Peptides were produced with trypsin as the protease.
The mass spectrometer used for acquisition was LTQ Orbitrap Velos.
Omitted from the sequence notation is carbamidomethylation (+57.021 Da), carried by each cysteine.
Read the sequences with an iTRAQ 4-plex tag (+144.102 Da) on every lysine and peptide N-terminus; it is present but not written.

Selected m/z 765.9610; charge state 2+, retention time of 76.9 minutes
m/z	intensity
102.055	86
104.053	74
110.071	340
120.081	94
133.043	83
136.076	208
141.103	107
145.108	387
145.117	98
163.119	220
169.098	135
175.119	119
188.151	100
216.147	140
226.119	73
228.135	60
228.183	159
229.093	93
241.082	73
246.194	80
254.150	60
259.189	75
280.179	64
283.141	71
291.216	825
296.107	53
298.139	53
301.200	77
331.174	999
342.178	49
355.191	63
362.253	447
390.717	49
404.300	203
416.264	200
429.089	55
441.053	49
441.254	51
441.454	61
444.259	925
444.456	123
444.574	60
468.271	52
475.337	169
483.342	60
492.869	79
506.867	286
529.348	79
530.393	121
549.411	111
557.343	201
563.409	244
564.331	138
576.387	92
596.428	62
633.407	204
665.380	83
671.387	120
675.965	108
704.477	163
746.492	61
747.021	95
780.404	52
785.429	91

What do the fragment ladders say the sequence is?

The precursor appears at m/z 765.9610 with charge 2+; its neutral mass is 1529.907 Da.

Start at 19.018 (water plus a proton) and follow the y series from the C-terminus:
y1 291.216: +272.198 = K(+144.10)
y2 362.253: +71.037 = A
y3 475.337: +113.084 = L/I
y4 576.387: +101.050 = T
y5 633.407: +57.020 = G
y6 746.492: +113.085 = L/I
The last y ion falls 784.42 short of MH+, which corresponds to a gap, left open

b-ion series, N-terminus onward, starting at 1.007 (a proton):
b1 216.147: +215.140 = A with the terminal +144.10
b2 331.174: +115.027 = D
b3 444.259: +113.085 = L/I
b4 557.343: +113.084 = L/I
b5 671.387: +114.044 = N
b6 785.429: +114.042 = N

The peptide in the match is ADLINNLGTIAK, at 1529.902 Da by calculation. The masses do not tell L from I, so that choice is not read from the ladders.

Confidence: 99%
Ions assigned: 291.22 (y1), 362.25 (y2), 475.34 (y3), 576.39 (y4), 633.41 (y5), 746.49 (y6), 216.15 (b1), 331.17 (b2), 444.26 (b3), 557.34 (b4), 671.39 (b5), 785.43 (b6), 188.15 (a1), 416.26 (a3), 529.35 (a4), 228.14 (IN internal), 229.09 (NN internal), 342.18 (INN internal)